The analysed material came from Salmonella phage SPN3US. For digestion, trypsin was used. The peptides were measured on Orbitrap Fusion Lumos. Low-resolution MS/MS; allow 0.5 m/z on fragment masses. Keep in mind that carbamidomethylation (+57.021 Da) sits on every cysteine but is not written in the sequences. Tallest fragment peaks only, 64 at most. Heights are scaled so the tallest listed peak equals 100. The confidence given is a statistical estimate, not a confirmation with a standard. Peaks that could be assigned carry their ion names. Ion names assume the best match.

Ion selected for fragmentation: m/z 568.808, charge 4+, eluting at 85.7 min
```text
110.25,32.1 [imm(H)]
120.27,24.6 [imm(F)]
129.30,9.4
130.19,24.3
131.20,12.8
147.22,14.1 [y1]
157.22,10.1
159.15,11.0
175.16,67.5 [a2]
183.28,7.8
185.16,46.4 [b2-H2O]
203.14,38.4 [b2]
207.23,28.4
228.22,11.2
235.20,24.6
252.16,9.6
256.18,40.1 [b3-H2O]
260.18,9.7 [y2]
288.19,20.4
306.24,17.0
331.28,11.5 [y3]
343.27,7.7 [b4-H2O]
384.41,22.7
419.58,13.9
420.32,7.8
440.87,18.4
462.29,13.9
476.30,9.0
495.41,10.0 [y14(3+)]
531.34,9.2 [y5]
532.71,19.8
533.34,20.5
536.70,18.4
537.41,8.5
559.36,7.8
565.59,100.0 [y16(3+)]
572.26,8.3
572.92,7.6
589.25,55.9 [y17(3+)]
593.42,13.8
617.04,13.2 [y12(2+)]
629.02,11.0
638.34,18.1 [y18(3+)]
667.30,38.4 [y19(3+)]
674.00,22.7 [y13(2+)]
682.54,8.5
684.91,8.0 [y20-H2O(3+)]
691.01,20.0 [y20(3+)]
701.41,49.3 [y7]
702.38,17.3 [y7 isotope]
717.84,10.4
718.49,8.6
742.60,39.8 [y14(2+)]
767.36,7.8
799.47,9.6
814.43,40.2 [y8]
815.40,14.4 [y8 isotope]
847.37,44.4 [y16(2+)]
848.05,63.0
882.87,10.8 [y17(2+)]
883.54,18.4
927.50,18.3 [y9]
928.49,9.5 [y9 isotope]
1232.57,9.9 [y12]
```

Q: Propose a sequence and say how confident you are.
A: DSASFAPLHNPAHLIGIAEALK, very high

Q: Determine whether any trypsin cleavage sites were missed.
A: None were missed.

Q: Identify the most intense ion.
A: The peak at m/z 565.59 comes from y16(3+), that is, the last 16 residues (PLHNPAHLIGIAEALK), charge 3+.

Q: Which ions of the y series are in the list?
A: y1, y2, y3, y5, y7, y8, y9, y12, y13, y14, y16, y17, y18, y19 and y20.